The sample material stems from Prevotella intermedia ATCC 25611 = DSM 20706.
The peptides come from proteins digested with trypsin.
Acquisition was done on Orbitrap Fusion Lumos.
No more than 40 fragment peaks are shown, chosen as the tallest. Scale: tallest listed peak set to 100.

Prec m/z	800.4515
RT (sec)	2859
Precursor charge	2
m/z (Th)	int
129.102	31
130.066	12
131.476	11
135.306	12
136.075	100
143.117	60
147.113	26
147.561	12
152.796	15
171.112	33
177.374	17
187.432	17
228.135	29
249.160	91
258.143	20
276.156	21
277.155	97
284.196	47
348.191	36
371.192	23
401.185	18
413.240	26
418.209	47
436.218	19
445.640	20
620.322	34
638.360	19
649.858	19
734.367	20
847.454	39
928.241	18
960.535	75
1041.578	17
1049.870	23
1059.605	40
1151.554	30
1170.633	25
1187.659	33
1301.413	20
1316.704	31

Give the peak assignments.
147.113 [y1+], 276.156 [y2+], 620.322 [y5+], 847.454 [y7+], 960.535 [y8+], 1059.605 [y9+], 1187.659 [y10+], 1316.704 [y11+], 171.112 [b2+], 284.196 [b3+], 413.240 [b4+], 129.102 [y1-H2O+], 258.143 [y2-H2O+], 1170.633 [y10-NH3+], 143.117 [a2+], 228.135 [int(QV)], 371.192 [int(IEQ)]

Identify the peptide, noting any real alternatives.
GIIEQVLNLTKDEK
Match probability: 99%

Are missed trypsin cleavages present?
1, C-terminal to K11.

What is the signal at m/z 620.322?
m/z 620.322 is identified as y5+, representing the last 5 residues (TKDEK), charge 1+.